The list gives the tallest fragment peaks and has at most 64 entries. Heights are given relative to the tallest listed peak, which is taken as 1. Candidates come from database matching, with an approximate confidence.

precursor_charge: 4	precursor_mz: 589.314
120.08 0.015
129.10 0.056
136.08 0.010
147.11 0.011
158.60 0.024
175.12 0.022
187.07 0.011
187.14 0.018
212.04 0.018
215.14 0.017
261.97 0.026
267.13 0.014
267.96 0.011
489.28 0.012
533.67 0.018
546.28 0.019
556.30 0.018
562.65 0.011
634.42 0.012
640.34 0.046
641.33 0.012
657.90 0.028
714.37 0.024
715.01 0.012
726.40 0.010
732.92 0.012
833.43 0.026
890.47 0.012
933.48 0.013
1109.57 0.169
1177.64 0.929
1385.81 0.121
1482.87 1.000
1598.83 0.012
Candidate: LTPTYLGESIAVPHGTVEAKDR
Estimated confidence: 90%
Mods: none | Molecular formula: C104H168N28O34 | Monoisotopic mass: 2353.2278 Da | Explained intensity: 13% | Bonds covered: 6 of 21 | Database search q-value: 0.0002 | Species: Escherichia coli | Precursor neutral mass: 2353.227 Da
Annotation:
120.08 0.015 (unknown)
129.10 0.056 (unknown)
136.08 0.010 (immonium Y)
147.11 0.011 (unknown)
158.60 0.024 (unknown)
175.12 0.022 (y1)
187.07 0.011 (unknown)
187.14 0.018 (a2)
212.04 0.018 (unknown)
215.14 0.017 (b2)
261.97 0.026 (unknown)
267.13 0.014 (unknown)
267.96 0.011 (unknown)
489.28 0.012 (y4)
533.67 0.018 (unknown)
546.28 0.019 (y10-H2O++)
556.30 0.018 (unknown)
562.65 0.011 (unknown)
634.42 0.012 (unknown)
640.34 0.046 (y12++)
641.33 0.012 (unknown)
657.90 0.028 (unknown)
714.37 0.024 (unknown)
715.01 0.012 (unknown)
726.40 0.010 (unknown)
732.92 0.012 (unknown)
833.43 0.026 (y16++)
890.47 0.012 (unknown)
933.48 0.013 (b18++)
1109.57 0.169 (y10)
1177.64 0.929 (unknown)
1385.81 0.121 (unknown)
1482.87 1.000 (unknown)
1598.83 0.012 (unknown)

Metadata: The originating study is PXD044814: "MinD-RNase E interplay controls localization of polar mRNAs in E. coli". The sample was taken from Escherichia coli. Sample details: strain: chi1488 (minicell-producing); material: minicells (cell poles); extract: anti-GFP pull-down of MS2-GFP-bound RNA, on-bead tryptic digest. The proteins underwent trypsin digestion. These spectra were measured on Q Exactive Plus. Where isotope peaks gave a fragment's charge, it was converted to its singly charged m/z.